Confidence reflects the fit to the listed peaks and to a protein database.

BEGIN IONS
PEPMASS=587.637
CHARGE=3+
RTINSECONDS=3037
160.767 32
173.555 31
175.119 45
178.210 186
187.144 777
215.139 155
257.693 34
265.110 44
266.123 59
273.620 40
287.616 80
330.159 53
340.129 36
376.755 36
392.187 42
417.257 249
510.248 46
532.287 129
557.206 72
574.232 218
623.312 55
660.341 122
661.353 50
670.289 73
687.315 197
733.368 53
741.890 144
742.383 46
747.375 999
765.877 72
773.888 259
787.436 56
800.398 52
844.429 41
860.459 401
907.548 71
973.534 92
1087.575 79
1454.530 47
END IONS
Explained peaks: {"y1 +R": 175.12, "y2 +K[+114.0429]": 417.26, "y3 +D": 532.29, "y4 +Q": 660.34, "y5 +S": 747.38, "y6 +I": 860.46, "y7 +L": 973.53, "y8 +N": 1087.58, "y12++": 773.89, "b2 +TL": 215.14, "y12-CH4SO++": 741.89, "a2": 187.14, "internal-PTM[+15.9949]NN": 574.23, "internal-PTM[+15.9949]NNL": 687.32}
Rank 1: TLPTM[+15.9949]NNLISQDK[+114.0429]R
Probability correct: 99%
Bonds covered: 9 of 13 | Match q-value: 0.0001 | Protein: E3 ubiquitin-protein ligase RNF213 (RNF213, Q63HN8)

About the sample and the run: Biological source: Homo sapiens. Sample conditions: strain: HEK293T; material: cells; genotype: mysterin RING finger and RZ finger mutant (H4014N/H4509A) overexpression; extract: K-ε-GG ubiquitin remnant peptide enrichment. Protein cleavage by trypsin. Instrument used: Orbitrap Fusion Lumos. Fragmentation used: HCD.